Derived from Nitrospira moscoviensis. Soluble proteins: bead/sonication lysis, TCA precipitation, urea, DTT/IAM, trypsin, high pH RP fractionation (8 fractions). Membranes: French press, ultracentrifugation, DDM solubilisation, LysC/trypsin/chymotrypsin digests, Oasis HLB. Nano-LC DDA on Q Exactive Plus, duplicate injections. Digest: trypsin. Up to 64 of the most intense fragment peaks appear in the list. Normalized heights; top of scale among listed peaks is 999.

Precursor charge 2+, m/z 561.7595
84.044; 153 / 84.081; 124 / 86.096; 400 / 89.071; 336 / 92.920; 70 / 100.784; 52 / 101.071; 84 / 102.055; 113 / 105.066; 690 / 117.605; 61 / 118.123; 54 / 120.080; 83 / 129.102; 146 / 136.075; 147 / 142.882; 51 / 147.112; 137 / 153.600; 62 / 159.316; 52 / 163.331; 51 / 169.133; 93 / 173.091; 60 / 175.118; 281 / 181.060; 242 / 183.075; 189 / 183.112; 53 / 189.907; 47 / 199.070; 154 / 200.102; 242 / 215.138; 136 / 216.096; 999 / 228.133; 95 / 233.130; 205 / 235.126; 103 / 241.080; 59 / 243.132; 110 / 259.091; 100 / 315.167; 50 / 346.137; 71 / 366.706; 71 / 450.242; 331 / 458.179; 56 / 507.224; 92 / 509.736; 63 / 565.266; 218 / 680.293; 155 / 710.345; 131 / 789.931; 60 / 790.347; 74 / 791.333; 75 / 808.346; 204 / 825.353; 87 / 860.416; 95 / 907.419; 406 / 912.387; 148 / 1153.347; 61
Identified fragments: 84.04 = imm. Q-NH3, 101.07 = imm. Q, 120.08 = imm. F, 175.12 = y1, 199.07 = b2-NH3, 216.10 = b2, 315.17 = b3, 450.24 = y3, 509.74 = y8-NH3²⁺, 565.27 = y4, 680.29 = y5, 790.35 = y6-H2O, 791.33 = y6-NH3, 808.35 = y6, 907.42 = y7
Peptide call: SQVQDDFQR
Assignment confidence: 99%
Mods: none
Elemental formula: C46H71N15O18
Precursor mass error: -5.1 ppm
Explained intensity: 39%
Bonds covered: 6 of 8
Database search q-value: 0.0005
Residues whose order the peaks leave open: S1-Q2, F7-Q8